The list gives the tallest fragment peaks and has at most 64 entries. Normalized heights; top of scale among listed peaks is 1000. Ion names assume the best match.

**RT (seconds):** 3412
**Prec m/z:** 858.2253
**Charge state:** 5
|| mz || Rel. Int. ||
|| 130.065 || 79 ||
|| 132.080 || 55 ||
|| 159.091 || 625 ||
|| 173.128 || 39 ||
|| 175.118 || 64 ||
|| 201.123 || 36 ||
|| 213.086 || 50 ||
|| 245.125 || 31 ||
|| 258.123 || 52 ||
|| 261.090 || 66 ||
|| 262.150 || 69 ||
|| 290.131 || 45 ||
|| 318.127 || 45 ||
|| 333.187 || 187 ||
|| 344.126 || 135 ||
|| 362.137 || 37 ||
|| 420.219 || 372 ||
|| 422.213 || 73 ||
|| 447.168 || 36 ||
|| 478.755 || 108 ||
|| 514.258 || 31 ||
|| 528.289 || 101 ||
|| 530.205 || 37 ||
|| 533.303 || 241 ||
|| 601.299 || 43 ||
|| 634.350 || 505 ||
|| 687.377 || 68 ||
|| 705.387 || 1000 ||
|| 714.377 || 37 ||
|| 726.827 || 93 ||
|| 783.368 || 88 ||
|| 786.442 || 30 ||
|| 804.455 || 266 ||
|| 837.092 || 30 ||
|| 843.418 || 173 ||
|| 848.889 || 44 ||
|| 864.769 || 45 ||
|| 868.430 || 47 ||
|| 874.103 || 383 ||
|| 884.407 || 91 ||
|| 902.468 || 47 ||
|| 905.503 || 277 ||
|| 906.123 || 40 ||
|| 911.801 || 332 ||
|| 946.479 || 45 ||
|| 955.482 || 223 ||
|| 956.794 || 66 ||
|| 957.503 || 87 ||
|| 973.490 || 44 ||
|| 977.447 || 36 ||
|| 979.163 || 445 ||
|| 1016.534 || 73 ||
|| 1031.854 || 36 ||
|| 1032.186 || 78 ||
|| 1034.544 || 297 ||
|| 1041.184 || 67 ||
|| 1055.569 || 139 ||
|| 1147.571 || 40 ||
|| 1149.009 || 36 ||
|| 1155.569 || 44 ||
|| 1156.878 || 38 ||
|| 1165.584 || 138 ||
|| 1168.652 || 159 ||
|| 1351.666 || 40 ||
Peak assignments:
- 175.118: y1 +R
- 262.150: y2 +S
- 333.187: y3 +A
- 420.219: y4 +S
- 533.303: y5 +I
- 634.350: y6 +T
- 705.387: y7 +A
- 804.455: y8 +V
- 905.503: y9 +T
- 1034.544: y10 +E
- 1165.584: y11 +M
- 1351.666: y12 +W
- 245.125: y2-NH3
- 687.377: y7-H2O
- 786.442: y8-H2O
- 1016.534: y10-H2O
- 1147.571: y11-H2O
- 173.128: SI-CO internal
- 201.123: SI internal
- 258.123: AW internal
- 261.090: ME internal
- 290.131: WM-CO internal
- 318.127: WM internal
- 344.126: MET-H2O internal
- 362.137: MET internal
- 447.168: WME internal
- 159.091: W immonium
Putative IDs:
1. [+42.0106]-GTSVQSIELVLPPHANHHGNTFGGQIMAWMETVATISASR (90%)
Modifications: acetylation on the N-terminus; Chemical formula: C187H292N54O58S2; Mass error: -2.3 ppm; Share of listed intensity explained: 57%; Backbone bonds with an ion: 12 of 39; Protein: Acetyl-coenzyme A thioesterase (ACOT12, Q8WYK0); Residues: 180-219; Observed mass: 4286.090 Da

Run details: Biological source: Homo sapiens. Protease for the digest: trypsin. Tandem mass spectra were obtained by HCD.